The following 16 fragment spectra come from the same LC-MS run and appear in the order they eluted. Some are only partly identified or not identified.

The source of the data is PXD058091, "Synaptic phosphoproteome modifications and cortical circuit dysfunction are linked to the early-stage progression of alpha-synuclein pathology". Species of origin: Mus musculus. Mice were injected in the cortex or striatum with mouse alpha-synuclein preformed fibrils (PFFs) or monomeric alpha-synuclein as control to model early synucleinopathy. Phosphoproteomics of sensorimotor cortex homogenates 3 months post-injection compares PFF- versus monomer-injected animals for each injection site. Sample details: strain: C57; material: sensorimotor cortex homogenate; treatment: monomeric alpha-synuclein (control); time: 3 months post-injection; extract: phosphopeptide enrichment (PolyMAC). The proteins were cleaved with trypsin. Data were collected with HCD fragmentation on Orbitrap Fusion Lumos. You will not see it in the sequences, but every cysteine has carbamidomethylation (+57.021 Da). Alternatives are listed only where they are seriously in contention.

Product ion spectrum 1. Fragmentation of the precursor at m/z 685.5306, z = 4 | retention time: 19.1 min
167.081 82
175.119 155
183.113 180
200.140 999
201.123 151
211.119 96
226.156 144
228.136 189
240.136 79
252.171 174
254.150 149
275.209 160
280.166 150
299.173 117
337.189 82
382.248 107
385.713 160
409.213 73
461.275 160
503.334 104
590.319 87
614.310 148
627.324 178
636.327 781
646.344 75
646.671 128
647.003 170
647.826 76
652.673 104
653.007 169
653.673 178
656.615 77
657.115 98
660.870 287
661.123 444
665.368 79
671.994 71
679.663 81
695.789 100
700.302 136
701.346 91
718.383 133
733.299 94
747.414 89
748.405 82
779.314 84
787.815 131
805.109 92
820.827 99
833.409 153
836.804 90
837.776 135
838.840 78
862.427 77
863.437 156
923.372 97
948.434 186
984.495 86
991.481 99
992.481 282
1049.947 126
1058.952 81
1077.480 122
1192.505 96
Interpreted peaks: 275.209 = y2, 461.275 = y4, 590.319 = y5, 718.383 = y6, 833.409 = y7, 948.434 = y8, 1077.480 = y9, 1192.505 = y10, 228.136 = b2, 299.173 = b3, 701.346 = y6-NH3, 695.789 = y12-H3PO4^2+, 836.804 = y14-H3PO4^2+, 254.150 = b5-NH3^2+, 200.140 = a2, 382.248 = int(KPGV)
Call: NLAKPGVTSTS[+79.9663]DS[+79.9663]EDEDDQEGEKK
Confidence: leaning, 75%
Next best: NLAKPGVTS[+79.9663]TSDS[+79.9663]EDEDDQEGEKK, doubtful, 10%; NLAKPGVT[+79.9663]STSDS[+79.9663]EDEDDQEGEKK, doubtful, 5%

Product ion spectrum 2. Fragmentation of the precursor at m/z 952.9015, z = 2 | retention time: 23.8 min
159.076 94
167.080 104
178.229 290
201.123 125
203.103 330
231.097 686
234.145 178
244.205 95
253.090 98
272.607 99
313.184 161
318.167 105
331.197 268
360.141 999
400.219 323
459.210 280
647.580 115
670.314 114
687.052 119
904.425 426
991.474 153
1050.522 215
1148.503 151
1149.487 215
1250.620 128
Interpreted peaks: 234.145 = y2, 331.197 = y3, 231.097 = b2, 360.141 = b3, 459.210 = b4, 313.184 = y3-H2O, 400.219 = y4-H3PO4, 1148.503 = y11-H3PO4, 203.103 = a2, 201.123 = int(LS)
Call: TEEVLSPDGS[+79.9663]PSKS[+79.9663]PSK
Confidence: leaning, 65%
Next best: TEEVLSPDGSPS[+79.9663]KS[+79.9663]PSK, doubtful, 15%; another sequence or form, doubtful, 20%

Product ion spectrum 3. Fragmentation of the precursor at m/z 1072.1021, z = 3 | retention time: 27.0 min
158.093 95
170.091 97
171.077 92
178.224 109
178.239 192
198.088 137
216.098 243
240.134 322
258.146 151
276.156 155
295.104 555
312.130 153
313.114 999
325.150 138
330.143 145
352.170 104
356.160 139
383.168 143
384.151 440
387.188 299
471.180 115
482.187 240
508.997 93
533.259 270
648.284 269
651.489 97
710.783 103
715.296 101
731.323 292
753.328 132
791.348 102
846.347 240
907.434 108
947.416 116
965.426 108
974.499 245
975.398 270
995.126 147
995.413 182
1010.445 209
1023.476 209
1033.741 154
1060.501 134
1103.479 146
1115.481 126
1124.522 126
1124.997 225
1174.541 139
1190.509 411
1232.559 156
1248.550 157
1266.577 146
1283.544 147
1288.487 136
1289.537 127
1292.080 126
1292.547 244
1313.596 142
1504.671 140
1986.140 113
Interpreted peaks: 276.156 = y2, 533.259 = y4, 648.284 = y5, 1288.487 = y10, 216.098 = b2, 330.143 = b3, 258.146 = y2-H2O, 387.188 = y3-H2O, 731.323 = y6-H3PO4, 846.347 = y7-H3PO4, 975.398 = y8-H3PO4, 1103.479 = y9-H3PO4, 1190.509 = y10-H3PO4, 1504.671 = y13-H3PO4, 1010.445 = y17-H3PO4^2+, 1124.522 = y19-H3PO4^2+, 198.088 = b2-H2O, 312.130 = b3-H2O, 313.114 = b3-NH3, 383.168 = b4-H2O, 384.151 = b4-NH3, 471.180 = b5-NH3, 1292.547 = b23-H3PO4^2+
Call: QSNASS[+79.9663]DVEVEEKETNVSKEDT[+79.9663]DQEEK
Confidence: fairly confident, 90%
Next best: QSNAS[+79.9663]SDVEVEEKETNVSKEDT[+79.9663]DQEEK, doubtful, 5%
Molecular formula: C121H198N34O64P2
Calculated mass: 3213.2759 Da
Cleavages seen: 6 of 26

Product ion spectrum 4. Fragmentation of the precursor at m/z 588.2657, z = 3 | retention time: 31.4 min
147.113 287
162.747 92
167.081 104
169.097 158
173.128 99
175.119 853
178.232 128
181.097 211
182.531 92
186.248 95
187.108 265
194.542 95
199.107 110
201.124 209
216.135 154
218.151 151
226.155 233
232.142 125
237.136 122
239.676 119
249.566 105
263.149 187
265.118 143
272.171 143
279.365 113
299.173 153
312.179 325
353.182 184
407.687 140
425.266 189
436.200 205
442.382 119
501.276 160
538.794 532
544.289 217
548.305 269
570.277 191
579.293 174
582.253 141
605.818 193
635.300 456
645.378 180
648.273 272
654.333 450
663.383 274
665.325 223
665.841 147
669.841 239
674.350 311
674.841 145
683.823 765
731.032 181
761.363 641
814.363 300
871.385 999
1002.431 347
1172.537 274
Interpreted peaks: 175.119 = y1, 312.179 = y2, 425.266 = y3, 654.333 = y5, 814.363 = y6, 407.687 = y6^2+, 871.385 = y7, 436.200 = y7^2+, 1002.431 = y8, 1172.537 = y10, 635.300 = y11^2+, 683.823 = y12^2+, 216.135 = b2, 648.273 = b6, 761.363 = b7, 199.107 = b2-NH3, 299.173 = b3-H3PO4, 663.383 = b7-H3PO4, 582.253 = precursor-H2O^3+
Call: KST[+79.9663]PPGLMGCDNIHR
Confidence: fairly confident, 95%
Next best: KS[+79.9663]TPPGLMGCDNIHR, doubtful, 5%
Molecular formula: C69H116N23O25PS2
Calculated mass: 1761.7692 Da
Cleavages seen: 12 of 14

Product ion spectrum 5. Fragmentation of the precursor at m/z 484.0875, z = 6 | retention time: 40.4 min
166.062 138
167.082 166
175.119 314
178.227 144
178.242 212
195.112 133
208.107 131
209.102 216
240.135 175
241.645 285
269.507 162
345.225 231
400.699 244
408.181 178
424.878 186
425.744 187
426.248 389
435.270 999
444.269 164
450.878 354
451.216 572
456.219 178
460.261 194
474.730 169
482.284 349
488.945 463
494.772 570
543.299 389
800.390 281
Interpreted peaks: 175.119 = y1, 345.225 = y3, 482.284 = y4, 241.645 = y4^2+, 425.744 = y8^2+, 209.102 = b2, 488.945 = b14^3+, 460.261 = y9-H2O^2+
Call: AHSAQIAKPIRPGHY[+79.9663]PASSPTAVHAVR
Confidence: doubtful, 25%
Next best: AHSAQIAKPIRPGHYPASS[+79.9663]PTAVHAVR, doubtful, 20%; AHS[+79.9663]AQIAKPIRPGHYPASSPTAVHAVR, doubtful, 10%; another sequence or form, tentative, 45%

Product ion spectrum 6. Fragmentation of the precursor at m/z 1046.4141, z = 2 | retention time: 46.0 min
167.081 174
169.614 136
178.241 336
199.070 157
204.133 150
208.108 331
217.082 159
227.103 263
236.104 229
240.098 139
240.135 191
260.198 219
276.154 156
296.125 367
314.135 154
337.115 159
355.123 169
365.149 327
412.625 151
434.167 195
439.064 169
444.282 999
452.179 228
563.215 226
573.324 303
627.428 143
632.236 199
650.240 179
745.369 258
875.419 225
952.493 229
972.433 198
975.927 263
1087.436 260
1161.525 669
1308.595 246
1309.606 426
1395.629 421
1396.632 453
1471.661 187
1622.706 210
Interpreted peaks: 260.198 = y2, 444.282 = y4, 573.324 = y5, 745.369 = y7, 1161.525 = y11, 1308.595 = y12, 1395.629 = y13, 217.082 = b2, 199.070 = b2-H2O, 296.125 = int(PES-H2O), 314.135 = int(PES), 1396.632 = y13 iso1
Call: ESSS[+79.9663]PESFGTEEGDEPSLK
Confidence: leaning, 70%
Next best: ESS[+79.9663]SPESFGTEEGDEPSLK, doubtful, 20%; another sequence or form, doubtful, 10%

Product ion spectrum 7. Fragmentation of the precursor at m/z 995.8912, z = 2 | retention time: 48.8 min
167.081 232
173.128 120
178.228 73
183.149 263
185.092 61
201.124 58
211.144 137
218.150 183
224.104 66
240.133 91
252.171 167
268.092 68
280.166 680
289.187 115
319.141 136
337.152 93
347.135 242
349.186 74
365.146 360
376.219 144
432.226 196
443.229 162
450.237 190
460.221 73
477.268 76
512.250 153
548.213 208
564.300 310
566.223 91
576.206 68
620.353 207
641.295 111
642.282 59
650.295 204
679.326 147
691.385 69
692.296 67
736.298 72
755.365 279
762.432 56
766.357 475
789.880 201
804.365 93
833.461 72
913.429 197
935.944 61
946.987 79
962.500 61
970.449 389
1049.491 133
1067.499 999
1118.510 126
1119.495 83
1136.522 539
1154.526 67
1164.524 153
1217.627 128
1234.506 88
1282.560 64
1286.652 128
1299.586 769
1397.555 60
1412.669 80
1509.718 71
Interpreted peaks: 218.150 = y2, 289.187 = y3, 376.219 = y4, 477.268 = y5, 564.300 = y6, 679.326 = y7, 766.357 = y8, 913.429 = y9, 970.449 = y10, 1067.499 = y11, 1234.506 = y12, 1397.555 = y13, 804.365 = y15^2+, 201.124 = y2-NH3, 1049.491 = y11-H2O, 1136.522 = y12-H3PO4, 1299.586 = y13-H3PO4, 650.295 = y13-H3PO4^2+, 1412.669 = y14-H3PO4, 1509.718 = y15-H3PO4, 755.365 = y15-H3PO4^2+, 576.206 = b5-H2O, 183.149 = int(PL-CO), 211.144 = int(PL)
Call: ESS[+79.9663]PLYS[+79.9663]PGFSDSTSAAK
Confidence: leaning, 65%
Next best: ES[+79.9663]SPLYS[+79.9663]PGFSDSTSAAK, doubtful, 30%

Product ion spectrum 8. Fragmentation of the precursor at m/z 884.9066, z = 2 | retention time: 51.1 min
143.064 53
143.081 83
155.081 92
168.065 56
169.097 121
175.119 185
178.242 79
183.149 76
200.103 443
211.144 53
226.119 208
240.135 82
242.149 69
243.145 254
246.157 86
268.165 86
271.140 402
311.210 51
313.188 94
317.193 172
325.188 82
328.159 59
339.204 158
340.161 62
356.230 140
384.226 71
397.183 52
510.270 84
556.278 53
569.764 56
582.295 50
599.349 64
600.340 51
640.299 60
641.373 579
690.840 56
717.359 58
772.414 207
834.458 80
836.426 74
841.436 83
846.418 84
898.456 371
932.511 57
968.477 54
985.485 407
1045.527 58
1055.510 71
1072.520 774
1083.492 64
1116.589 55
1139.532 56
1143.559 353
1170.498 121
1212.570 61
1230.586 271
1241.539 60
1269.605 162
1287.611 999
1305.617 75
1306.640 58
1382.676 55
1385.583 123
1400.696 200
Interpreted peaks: 175.119 = y1, 246.157 = y2, 317.193 = y3, 641.373 = y6, 772.414 = y7, 1170.498 = y11, 1241.539 = y12, 1385.583 = y14, 143.081 = b2, 200.103 = b3, 271.140 = b4, 384.226 = b5, 841.436 = y8-H3PO4, 898.456 = y9-H3PO4, 985.485 = y10-H3PO4, 1072.520 = y11-H3PO4, 1143.559 = y12-H3PO4, 1230.586 = y13-H3PO4, 1287.611 = y14-H3PO4, 1400.696 = y15-H3PO4, 510.270 = b7-H2O, 243.145 = a4, 356.230 = a5, 242.149 = int(GAL), 313.188 = int(AGAL), 325.188 = int(PNL)
Call: AAGALGSASSGS[+79.9663]MPNLAAR
Confidence: confident, 99%
Molecular formula: C68H118N23O28PS
Calculated mass: 1767.7975 Da
Cleavages seen: 11 of 18

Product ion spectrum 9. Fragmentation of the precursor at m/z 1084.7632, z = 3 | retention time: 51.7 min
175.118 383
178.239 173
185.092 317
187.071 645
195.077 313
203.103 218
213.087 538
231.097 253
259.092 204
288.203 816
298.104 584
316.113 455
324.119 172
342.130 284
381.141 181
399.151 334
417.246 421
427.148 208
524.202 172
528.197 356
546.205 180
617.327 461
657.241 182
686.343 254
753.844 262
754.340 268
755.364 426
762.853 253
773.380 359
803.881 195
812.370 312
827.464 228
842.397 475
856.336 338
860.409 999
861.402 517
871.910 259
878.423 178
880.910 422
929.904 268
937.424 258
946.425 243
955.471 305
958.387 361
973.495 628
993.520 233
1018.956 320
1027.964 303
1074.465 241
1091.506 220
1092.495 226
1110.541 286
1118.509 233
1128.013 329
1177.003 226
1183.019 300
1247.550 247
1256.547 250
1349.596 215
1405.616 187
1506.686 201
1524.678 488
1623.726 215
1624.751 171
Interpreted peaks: 175.118 = y1, 288.203 = y2, 417.246 = y3, 617.327 = y5, 958.387 = y8, 231.097 = b2, 546.205 = b5, 686.343 = y6-H3PO4, 773.380 = y7-H3PO4, 860.409 = y8-H3PO4, 973.495 = y9-H3PO4, 929.904 = y16-H3PO4^2+, 213.087 = b2-H2O, 342.130 = b3-H2O, 399.151 = b4-H2O, 528.197 = b5-H2O, 657.241 = b6-H2O, 856.336 = b8-H2O, 203.103 = a2, 298.104 = int(EGE-H2O), 316.113 = int(EGE)
Call: ETEGEEQAQYMHVGS[+79.9663]CQHLSSS[+79.9663]AEELR
Confidence: leaning, 80%
Next best: another sequence or form, doubtful, 20%

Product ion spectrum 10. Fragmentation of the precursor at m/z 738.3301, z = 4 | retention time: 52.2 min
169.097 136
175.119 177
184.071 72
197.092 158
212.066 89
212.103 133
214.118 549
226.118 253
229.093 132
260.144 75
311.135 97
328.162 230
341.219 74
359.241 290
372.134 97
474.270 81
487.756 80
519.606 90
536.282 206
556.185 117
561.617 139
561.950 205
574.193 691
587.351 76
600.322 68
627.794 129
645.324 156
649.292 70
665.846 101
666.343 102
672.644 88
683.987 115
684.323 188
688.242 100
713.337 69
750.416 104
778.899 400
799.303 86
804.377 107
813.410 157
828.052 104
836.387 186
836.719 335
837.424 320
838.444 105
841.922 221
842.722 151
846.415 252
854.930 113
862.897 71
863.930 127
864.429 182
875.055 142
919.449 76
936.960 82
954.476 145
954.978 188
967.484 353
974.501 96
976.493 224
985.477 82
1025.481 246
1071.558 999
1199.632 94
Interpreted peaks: 175.119 = y1, 359.241 = y3, 474.270 = y4, 587.351 = y5, 750.416 = y6, 974.501 = y8, 487.756 = y8^2+, 1071.558 = y9, 536.282 = y9^2+, 600.322 = y10^2+, 665.846 = y11^2+, 778.899 = y13^2+, 519.606 = y13^3+, 1025.481 = y17^2+, 683.987 = y17^3+, 875.055 = y23^3+, 214.118 = b2, 328.162 = b3, 813.410 = y14-H3PO4^2+, 863.930 = y15-H3PO4^2+, 976.493 = y17-H3PO4^2+, 197.092 = b2-NH3, 311.135 = b3-NH3, 212.103 = int(NP), 226.118 = int(PQ), 229.093 = int(NN), 260.144 = int(MK), 372.134 = int(PGGC), 574.193 = int(PGGCSD), 666.343 = y11^2+ iso1, 684.323 = y17^3+ iso1, 864.429 = y15-H3PO4^2+ iso1
Call: VNNPGGCSDPQTS[+79.9663]PEMKPHSYLDAIR
Confidence: confident, 98%
Molecular formula: C120H189N36O45PS2
Calculated mass: 2949.2787 Da
Cleavages seen: 13 of 25

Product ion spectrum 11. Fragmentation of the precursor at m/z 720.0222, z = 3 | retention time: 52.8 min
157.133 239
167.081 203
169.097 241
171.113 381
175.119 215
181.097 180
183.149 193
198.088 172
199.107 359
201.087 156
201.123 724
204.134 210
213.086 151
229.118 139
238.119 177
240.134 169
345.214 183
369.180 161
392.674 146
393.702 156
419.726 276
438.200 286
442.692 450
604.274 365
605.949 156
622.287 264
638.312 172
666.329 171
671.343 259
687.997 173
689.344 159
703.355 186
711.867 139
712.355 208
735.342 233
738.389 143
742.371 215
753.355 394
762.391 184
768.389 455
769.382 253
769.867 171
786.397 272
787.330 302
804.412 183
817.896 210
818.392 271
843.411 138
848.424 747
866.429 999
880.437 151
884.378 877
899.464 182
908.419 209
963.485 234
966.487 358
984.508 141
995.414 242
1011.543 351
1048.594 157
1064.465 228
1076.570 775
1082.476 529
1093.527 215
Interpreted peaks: 345.214 = y3, 787.330 = y7, 884.378 = y8, 442.692 = y8^2+, 1082.476 = y10, 703.355 = y13^2+, 666.329 = b6, 753.355 = b7, 866.429 = b8, 963.485 = b9, 1076.570 = b10, 689.344 = y7-H3PO4, 786.397 = y8-H3PO4, 393.702 = y8-H3PO4^2+, 984.508 = y10-H3PO4, 1064.465 = y10-H2O, 735.342 = b7-H2O, 848.424 = b8-H2O, 157.133 = a2, 171.113 = int(PT-CO), 181.097 = int(PT-H2O), 199.107 = int(PT), 201.123 = int(SL)
Call: ALEQSHSLPLPTPSSTS[+79.9663]PTK
Confidence: tentative, 60%
Next best: ALEQSHSLPLPTPSST[+79.9663]SPTK, doubtful, 10%; ALEQSHSLPLPTPSS[+79.9663]TSPTK, doubtful, 10%; another sequence or form, doubtful, 20%

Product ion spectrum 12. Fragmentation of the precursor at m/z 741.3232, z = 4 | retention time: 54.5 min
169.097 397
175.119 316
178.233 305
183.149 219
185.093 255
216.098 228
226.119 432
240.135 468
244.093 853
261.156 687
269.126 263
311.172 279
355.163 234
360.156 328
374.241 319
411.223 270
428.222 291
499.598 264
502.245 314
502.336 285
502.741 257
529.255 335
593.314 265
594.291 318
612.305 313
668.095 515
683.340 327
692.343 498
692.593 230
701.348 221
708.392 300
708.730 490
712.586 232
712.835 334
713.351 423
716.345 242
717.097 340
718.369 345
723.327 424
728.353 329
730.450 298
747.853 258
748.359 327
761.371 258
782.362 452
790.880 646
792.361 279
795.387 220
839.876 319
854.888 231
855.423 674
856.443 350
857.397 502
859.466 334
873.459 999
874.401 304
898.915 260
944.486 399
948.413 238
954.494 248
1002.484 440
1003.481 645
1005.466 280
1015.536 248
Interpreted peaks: 261.156 = y3, 374.241 = y4, 502.336 = y5, 730.450 = y7, 747.853 = y13^2+, 244.093 = b3, 728.353 = b8, 857.397 = b9, 529.255 = b11^2+, 593.314 = y11-H3PO4^2+, 782.362 = y14-H3PO4^2+, 839.876 = y15-H3PO4^2+, 216.098 = a3, 748.359 = y13^2+ iso1
Call: GDAAGDKLELSEDS[+79.9663]PNS[+79.9663]EQELDKIGGK
Confidence: fairly confident, 90%
Molecular formula: C115H190N32O55P2
Calculated mass: 2961.2530 Da
Cleavages seen: 9 of 26

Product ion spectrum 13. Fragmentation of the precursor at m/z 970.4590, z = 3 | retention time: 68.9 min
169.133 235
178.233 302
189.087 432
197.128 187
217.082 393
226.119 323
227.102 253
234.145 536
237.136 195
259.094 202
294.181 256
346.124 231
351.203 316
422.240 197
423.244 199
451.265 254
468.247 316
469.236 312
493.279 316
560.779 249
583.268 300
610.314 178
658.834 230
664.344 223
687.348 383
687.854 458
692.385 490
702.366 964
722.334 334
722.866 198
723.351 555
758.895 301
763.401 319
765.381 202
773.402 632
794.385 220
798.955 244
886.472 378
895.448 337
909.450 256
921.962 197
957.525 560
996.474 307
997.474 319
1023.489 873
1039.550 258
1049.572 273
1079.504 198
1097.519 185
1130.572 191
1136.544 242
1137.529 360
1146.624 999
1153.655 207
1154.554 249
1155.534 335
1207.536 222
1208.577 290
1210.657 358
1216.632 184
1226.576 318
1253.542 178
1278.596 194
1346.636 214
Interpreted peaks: 234.145 = y2, 468.247 = y4, 583.268 = y5, 189.087 = b2, 664.344 = b6, 763.401 = b7, 1023.489 = b9, 560.779 = b10^2+, 658.834 = b12^2+, 687.348 = b13^2+, 722.866 = b14^2+, 765.381 = y7-H3PO4, 996.474 = y10-H3PO4, 1097.519 = y11-H3PO4, 1154.554 = y12-H3PO4, 1155.534 = b24-NH3^2+, 294.181 = int(PPV), 351.203 = int(PPVG), 422.240 = int(PPVGA), 493.279 = int(PPVGAA), 722.334 = int(PQHVME), 687.854 = b13^2+ iso1, 997.474 = y10-H3PO4 iso1
Call: TSLPQHVMEPPVGAAAAGTSGSS[+79.9663]LDSFSK
Confidence: tentative, 60%
Next best: TSLPQHVMEPPVGAAAAGTS[+79.9663]GSSLDSFSK, doubtful, 15%; TSLPQHVMEPPVGAAAAGTSGS[+79.9663]SLDSFSK, doubtful, 10%; another sequence or form, doubtful, 15%

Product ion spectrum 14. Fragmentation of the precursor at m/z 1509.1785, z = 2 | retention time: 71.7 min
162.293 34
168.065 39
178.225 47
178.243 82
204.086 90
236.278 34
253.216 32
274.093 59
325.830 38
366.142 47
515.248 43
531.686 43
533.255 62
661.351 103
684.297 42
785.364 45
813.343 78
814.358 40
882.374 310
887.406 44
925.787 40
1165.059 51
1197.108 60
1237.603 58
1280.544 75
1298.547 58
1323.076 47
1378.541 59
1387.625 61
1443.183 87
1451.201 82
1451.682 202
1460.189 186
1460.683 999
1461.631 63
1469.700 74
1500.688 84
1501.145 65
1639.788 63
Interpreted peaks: 533.255 = y4, 661.351 = y5, 1237.603 = y10, 1639.788 = y14, 684.297 = b6, 813.343 = b7, 1378.541 = b12, 515.248 = y4-H2O, 887.406 = y7-NH3, 882.374 = b8-H3PO4, 1280.544 = b12-H3PO4, 1298.547 = b23-NH3^2+, 1460.189 = precursor-H3PO4^2+, 1500.688 = precursor-NH3^2+
Call: [-17.0265]-QGFPDRES[+79.9663]PVSDLTSTGLYQDKQEEK
Confidence: fairly confident, 85%
Next best: another sequence or form, doubtful, 15%
Molecular formula: C126H194N33O51P
Calculated mass: 3016.3339 Da
Cleavages seen: 6 of 25

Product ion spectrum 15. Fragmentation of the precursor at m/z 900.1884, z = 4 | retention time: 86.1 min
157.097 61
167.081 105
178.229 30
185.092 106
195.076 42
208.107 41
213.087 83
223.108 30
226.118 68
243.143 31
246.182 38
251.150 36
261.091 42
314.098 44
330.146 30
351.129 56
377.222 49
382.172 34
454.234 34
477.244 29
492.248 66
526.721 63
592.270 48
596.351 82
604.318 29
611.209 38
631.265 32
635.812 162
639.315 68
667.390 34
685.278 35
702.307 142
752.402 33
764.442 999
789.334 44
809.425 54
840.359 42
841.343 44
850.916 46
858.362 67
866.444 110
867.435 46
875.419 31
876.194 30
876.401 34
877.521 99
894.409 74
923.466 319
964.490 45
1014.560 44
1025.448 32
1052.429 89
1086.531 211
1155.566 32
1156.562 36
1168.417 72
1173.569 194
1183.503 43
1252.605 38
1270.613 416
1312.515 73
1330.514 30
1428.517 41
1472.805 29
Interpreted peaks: 596.351 = y6, 667.390 = y7, 764.442 = y8, 877.521 = y9, 1472.805 = y15, 382.172 = b4-H3PO4, 330.146 = int(PTM)
Call: S[+79.9663]SPQLDPLRKS[+79.9663]PTMEQAVQTASAHLPAPAPVGR
Confidence: doubtful, 20%
Next best: SS[+79.9663]PQLDPLRKS[+79.9663]PTMEQAVQTASAHLPAPAPVGR, doubtful, 20%; another sequence or form, tentative, 60%

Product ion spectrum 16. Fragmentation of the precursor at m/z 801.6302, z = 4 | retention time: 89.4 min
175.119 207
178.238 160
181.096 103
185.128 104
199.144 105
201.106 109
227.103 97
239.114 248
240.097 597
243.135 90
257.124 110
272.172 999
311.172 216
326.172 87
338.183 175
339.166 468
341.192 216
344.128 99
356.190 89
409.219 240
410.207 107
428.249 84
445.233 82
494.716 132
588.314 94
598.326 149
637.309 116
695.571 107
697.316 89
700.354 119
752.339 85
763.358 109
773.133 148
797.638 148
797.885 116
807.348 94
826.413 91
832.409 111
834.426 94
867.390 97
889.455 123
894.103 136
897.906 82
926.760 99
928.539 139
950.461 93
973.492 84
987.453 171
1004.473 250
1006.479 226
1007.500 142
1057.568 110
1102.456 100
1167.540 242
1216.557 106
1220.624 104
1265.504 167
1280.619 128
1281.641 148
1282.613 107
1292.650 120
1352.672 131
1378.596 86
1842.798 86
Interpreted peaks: 175.119 = y1, 272.172 = y2, 1102.456 = y8, 1265.504 = y9, 1378.596 = y10, 257.124 = b2, 356.190 = b3, 341.192 = y3-H3PO4, 598.326 = y5-H3PO4, 889.455 = y7-H3PO4, 445.233 = y7-H3PO4^2+, 1004.473 = y8-H3PO4, 1167.540 = y9-H3PO4, 1280.619 = y10-H3PO4, 1007.500 = y16-H2O^2+, 239.114 = b2-H2O, 240.097 = b2-NH3, 338.183 = b3-H2O, 339.166 = b3-NH3, 409.219 = b4-H2O, 410.207 = b4-NH3, 637.309 = b6-H2O, 752.339 = b7-H2O, 185.128 = int(LA), 243.135 = int(EL), 344.128 = int(PMD), 428.249 = int(GKEL)
Call: QQVAPMDDETGKELVLALYDYQEKS[+79.9663]PR
Confidence: fairly confident, 90%
Molecular formula: C136H216N35O50PS
Calculated mass: 3202.4894 Da
Cleavages seen: 7 of 26